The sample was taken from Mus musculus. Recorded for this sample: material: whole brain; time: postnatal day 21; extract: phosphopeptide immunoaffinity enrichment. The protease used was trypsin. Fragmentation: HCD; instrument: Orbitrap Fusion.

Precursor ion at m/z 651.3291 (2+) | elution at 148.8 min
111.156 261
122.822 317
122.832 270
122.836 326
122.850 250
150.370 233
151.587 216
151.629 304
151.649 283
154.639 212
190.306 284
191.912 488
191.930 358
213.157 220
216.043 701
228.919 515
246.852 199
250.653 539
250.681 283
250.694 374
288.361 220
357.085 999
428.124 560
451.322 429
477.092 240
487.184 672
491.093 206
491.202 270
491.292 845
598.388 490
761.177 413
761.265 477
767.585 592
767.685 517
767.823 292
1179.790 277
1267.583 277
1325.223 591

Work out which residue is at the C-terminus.
K, that is, lysine.

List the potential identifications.
(ac)-AY(ph)AYLFK(tmtpro) 0.99

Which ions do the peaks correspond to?
b2+ = 357.085 | immonium Y(ph) = 216.043 | b3+ = 428.124 | y2+ = 598.388 | y1+ = 451.322